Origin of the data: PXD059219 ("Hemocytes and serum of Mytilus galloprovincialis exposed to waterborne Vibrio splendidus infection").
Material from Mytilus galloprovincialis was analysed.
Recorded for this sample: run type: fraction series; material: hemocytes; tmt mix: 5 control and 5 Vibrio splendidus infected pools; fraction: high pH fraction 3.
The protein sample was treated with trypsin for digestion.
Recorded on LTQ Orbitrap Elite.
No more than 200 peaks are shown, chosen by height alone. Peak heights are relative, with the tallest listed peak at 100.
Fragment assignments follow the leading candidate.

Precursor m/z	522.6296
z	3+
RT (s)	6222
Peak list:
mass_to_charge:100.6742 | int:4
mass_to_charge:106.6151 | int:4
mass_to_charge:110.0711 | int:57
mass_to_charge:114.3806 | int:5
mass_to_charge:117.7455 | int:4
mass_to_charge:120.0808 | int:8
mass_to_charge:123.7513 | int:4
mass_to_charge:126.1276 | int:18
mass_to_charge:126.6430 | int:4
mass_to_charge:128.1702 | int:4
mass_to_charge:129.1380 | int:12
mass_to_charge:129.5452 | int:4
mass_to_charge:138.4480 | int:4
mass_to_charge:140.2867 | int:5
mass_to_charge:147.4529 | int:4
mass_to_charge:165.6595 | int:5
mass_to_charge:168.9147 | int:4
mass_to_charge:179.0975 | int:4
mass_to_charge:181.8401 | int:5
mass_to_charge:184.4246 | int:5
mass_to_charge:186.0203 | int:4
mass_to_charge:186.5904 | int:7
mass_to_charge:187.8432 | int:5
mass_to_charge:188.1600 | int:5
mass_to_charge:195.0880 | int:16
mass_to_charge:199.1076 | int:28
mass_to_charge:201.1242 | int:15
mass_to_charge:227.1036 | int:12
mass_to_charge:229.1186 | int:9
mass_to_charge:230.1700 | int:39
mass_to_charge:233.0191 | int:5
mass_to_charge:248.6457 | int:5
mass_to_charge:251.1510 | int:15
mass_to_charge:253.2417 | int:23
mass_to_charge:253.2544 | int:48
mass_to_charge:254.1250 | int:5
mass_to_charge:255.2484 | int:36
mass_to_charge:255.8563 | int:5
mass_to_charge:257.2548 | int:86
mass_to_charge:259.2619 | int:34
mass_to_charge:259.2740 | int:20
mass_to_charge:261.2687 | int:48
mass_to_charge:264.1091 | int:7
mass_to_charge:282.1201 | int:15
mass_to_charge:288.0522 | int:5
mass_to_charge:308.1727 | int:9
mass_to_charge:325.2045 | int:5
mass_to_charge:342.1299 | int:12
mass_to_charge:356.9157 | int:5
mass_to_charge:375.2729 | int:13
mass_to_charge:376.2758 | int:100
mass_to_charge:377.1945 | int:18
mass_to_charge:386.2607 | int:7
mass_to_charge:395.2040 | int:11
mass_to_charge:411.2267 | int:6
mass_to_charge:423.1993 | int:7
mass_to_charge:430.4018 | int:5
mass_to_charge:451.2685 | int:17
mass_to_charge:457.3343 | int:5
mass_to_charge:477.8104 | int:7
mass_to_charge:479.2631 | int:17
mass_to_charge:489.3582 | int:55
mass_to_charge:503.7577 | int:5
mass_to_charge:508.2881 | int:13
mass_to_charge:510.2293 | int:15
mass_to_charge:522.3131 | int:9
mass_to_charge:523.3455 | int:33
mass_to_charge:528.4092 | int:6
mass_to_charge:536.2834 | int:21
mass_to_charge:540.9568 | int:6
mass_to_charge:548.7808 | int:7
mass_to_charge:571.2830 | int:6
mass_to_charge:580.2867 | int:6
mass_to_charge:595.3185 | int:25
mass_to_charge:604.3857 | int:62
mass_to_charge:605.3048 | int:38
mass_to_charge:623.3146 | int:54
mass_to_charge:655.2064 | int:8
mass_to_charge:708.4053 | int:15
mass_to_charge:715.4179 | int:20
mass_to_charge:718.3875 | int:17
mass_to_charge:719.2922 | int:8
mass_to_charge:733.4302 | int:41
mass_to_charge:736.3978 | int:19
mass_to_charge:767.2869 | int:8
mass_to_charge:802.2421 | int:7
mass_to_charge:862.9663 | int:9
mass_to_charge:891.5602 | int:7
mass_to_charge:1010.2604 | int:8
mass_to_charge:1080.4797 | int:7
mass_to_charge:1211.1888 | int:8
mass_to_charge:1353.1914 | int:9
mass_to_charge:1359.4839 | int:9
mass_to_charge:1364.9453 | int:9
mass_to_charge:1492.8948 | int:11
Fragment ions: 376.2758 y1, 489.3582 y2, 604.3857 y3, 733.4302 y4, 229.1186 b2, 479.2631 b4, 536.2834 b5, 623.3146 b6, 736.3978 b7, 715.4179 y4-H2O, 605.3048 b6-H2O, 718.3875 b7-H2O, 201.1242 a2, 451.2685 a4, 508.2881 a5, 595.3185 a6, 708.4053 a7, 264.1091 HGS-H2O internal, 282.1201 HGS internal, 308.1727 IHG internal, 342.1299 PED internal, 395.2040 IHGS internal, 423.1993 DIHG internal, 110.0711 imm H, 230.1700 cleaved tag, 126.1276 tag reporter, 129.1380 tag reporter
Match: LDIHGSLPEDLK(tmt)
Probability correct: 0.99
Mods: a TMT 6/10/11-plex tag on K12; Formula: C67[13C]4H117N16[15N]O22; Intensity explained: 49%; Protein match: Arachidonate 5-lipoxygenase (MGAL_10B037563, A0A8B6EVT8); Observed mass: 1564.867 Da